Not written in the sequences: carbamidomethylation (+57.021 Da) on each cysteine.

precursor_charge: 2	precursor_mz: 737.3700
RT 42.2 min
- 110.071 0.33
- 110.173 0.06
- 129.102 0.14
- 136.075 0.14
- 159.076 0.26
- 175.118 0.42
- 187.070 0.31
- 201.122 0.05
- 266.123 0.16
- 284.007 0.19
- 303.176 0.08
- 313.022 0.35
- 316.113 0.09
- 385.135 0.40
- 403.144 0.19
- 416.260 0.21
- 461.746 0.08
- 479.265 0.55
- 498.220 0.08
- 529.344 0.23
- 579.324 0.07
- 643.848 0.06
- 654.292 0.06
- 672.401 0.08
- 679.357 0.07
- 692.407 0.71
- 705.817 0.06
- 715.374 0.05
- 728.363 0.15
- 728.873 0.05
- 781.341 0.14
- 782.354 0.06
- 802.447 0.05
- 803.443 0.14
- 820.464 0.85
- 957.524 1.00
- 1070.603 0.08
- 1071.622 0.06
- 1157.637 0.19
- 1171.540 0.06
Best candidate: DAESIHQYLLQR picked at isotope +1 90%
Modifications: none; Formula: C64H101N19O21; Calculated monoisotopic mass: 1471.7419 Da; Share of listed intensity explained: 84%; Bond coverage: 11 of 11; From protein: Puromycin-sensitive aminopeptidase (NPEPPS, P55786); Protein's organism: Homo sapiens; Precursor neutral mass: 1472.725 Da (M+1 peak)
Ions assigned: y1 175.12 | y2 303.18 | y3 416.26 | y4 529.34 | y5 692.41 | y6 820.46 | y7 957.52 | y7^2 479.27 | y8 1070.60 | y9 1157.64 | y9^2 579.32 | y10^2 643.85 | y11^2 679.36 | b2 187.07 | b3 316.11 | b4 403.14 | b7 781.34 | y6-17 803.44 | b4-18 385.14 | b5-18 498.22 | a2 159.08 | precursor-17^2 728.36 | SI internal 201.12 | HQ internal 266.12 | H immonium 110.07 | Y immonium 136.08

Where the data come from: The sample was sourced from Homo sapiens. enzyme=trypsin. Fragmentation mode: HCD.